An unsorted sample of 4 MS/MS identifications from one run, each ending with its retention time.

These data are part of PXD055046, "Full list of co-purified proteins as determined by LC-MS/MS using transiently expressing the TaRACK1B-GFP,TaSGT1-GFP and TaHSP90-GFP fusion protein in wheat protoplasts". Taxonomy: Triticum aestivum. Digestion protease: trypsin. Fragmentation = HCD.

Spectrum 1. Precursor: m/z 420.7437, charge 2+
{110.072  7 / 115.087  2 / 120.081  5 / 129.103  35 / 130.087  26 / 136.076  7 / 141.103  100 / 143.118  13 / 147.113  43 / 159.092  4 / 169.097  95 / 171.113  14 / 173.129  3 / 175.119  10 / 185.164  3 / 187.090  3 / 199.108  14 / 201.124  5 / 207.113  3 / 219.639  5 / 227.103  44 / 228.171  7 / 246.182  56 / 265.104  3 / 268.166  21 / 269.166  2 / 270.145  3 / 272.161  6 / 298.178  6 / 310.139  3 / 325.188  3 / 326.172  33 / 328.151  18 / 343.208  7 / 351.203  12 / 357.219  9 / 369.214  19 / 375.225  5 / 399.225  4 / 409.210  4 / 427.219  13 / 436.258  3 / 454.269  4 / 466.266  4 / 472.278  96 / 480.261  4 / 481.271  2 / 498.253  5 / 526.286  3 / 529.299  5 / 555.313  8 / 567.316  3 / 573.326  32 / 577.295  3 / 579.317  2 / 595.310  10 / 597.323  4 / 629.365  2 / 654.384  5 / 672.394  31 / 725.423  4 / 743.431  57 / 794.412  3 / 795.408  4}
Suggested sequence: PAVTPEVK
Certainty: 0.99
Peak identities: 141.103 = a2 | 472.278 = y4 | 169.097 = b2 | 743.431 = y7 | 246.182 = y2 | 227.103 = internal PE | 147.113 = y1 | 129.103 = y1-H2O | 326.172 = internal PEV | 573.326 = y5 | 672.394 = y6 | 130.087 = y1-NH3 | 268.166 = b3 | 369.214 = b4 | 328.151 = internal TPE | 199.108 = internal TP | 171.113 = internal AV | 427.219 = internal VTPE | 143.118 = internal AV-CO | 351.203 = b4-H2O | 595.310 = b6 | 555.313 = y5-H2O | 228.171 = y2-H2O | 272.161 = internal AVT | 298.178 = internal VTP | 654.384 = y6-H2O | 201.124 = internal VT | 375.225 = y3 | 725.423 = y7-H2O | 466.266 = b5 | 454.269 = y4-H2O | 173.129 = internal VT-CO | 310.139 = internal TPE-H2O | 577.295 = b6-H2O | 567.316 = a6
RT: 28.6 min

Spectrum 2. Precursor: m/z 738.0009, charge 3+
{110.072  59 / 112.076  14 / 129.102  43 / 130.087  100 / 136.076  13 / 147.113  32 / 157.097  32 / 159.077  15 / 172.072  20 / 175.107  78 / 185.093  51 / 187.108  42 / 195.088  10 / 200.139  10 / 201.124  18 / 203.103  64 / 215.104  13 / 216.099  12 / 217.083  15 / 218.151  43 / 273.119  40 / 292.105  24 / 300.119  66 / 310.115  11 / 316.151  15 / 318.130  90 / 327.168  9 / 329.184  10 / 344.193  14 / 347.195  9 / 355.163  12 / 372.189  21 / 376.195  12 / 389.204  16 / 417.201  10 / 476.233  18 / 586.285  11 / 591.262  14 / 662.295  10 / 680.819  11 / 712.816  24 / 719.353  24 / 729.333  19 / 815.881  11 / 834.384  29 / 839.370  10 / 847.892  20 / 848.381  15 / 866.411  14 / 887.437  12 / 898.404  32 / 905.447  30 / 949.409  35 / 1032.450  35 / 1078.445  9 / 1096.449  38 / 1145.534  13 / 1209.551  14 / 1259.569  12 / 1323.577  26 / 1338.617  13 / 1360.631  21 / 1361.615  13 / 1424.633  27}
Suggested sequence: TTDVTGNVTNIM[+15.9949]N[+0.9840]DKDEEAK
Certainty: 0.99
Peak identities: 130.087 = y1-NH3 | 318.130 = b3 | 175.107 = a2 | 300.119 = b3-H2O | 203.103 = b2 | 185.093 = b2-H2O | 129.102 = y1-H2O | 218.151 = y2 | 187.108 = internal DV-CO | 273.119 = internal TGN | 1096.449 = y9 | 949.409 = y8 | 1032.450 = y9-CH4SO | 147.113 = y1 | 898.404 = y16 2+ | 834.384 = y7 | 1424.633 = y12 | 1323.577 = y11 | 719.353 = y6 | 712.816 = y12 2+ | 1360.631 = b13-H2O | 372.189 = internal VTGN | 847.892 = y15 2+ | 172.072 = internal GN | 201.124 = y2-NH3 | 476.233 = y4 | 389.204 = a4 | 316.151 = internal TDV | 217.083 = internal TD | 159.077 = internal TG | 591.262 = y5 | 1209.551 = y10 | 866.411 = y16-CH4SO 2+ | 215.104 = internal DV | 1361.615 = b13-NH3 | 1145.534 = y10-CH4SO | 216.099 = internal TN | 680.819 = y12-CH4SO 2+ | 815.881 = y15-CH4SO 2+ | 417.201 = b4 | 200.139 = y2-H2O | 662.295 = y11 2+ | 329.184 = y3-H2O | 839.370 = y15-NH3 2+ | 1078.445 = y9-H2O | 347.195 = y3
RT: 26.1 min

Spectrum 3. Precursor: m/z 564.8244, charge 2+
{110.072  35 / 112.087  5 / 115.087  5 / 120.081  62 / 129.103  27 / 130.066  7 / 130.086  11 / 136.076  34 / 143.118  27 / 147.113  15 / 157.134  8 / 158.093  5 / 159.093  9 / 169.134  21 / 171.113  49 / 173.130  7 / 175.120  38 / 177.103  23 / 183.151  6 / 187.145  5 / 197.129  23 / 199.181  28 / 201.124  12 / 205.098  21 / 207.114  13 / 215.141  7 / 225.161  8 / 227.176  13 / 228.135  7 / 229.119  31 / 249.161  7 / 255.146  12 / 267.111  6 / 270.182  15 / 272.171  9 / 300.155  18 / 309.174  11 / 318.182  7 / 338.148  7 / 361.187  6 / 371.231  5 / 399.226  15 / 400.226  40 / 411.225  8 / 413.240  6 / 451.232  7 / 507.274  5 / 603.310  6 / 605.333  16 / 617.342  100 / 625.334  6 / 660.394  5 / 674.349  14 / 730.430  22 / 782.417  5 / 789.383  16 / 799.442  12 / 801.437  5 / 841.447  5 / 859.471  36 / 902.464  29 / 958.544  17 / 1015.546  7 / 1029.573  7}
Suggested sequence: VAVEIPFTPR
Certainty: 0.99
Peak identities: 617.342 = y5 | 120.081 = imm(F) | 171.113 = b2 | 175.120 = y1 | 859.471 = y7 | 229.119 = internal VE | 143.118 = a2 | 730.430 = y6 | 300.155 = internal AVE | 958.544 = y8 | 270.182 = b3 | 399.226 = b4 | 255.146 = y2-NH3 | 201.124 = internal VE-CO | 309.174 = y5 2+ | 272.171 = y2 | 1029.573 = y9 | 413.240 = internal AVEI | 371.231 = a4 | 112.087 = imm(R-NH3) | 158.093 = y1-NH3
RT: 48.3 min

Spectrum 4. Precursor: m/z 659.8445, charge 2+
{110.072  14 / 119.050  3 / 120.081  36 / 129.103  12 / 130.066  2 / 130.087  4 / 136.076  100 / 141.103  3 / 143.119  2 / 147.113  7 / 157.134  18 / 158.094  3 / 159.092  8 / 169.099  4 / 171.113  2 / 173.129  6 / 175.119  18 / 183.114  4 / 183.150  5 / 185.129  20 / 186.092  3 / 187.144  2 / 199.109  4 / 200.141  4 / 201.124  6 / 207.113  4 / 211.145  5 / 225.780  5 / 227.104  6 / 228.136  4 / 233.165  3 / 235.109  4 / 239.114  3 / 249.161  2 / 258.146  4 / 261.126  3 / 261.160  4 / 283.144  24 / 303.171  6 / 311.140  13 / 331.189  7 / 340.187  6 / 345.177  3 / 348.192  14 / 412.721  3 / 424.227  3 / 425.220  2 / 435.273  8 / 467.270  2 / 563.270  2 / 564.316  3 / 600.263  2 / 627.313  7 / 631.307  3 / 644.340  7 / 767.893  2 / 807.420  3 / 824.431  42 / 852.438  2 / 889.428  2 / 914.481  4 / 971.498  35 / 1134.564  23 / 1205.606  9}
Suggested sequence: LAYFYPELFR
Certainty: 0.99
Peak identities: 136.076 = imm(Y) | 824.431 = y6 | 120.081 = imm(F) | 971.498 = y7 | 283.144 = internal YF-CO | 1134.564 = y8 | 185.129 = b2 | 175.119 = y1 | 157.134 = a2 | 348.192 = b3 | 311.140 = internal YF | 1205.606 = y9 | 435.273 = y3 | 331.189 = y5 2+ | 644.340 = y5-NH3 | 227.104 = internal PE | 340.187 = internal PEL | 207.113 = internal AY-CO | 235.109 = internal AY | 199.109 = internal PE-CO | 261.160 = internal LF | 412.721 = y6 2+ | 564.316 = y4 | 158.094 = y1-NH3 | 233.165 = internal LF-CO | 261.126 = internal YP
RT: 59.7 min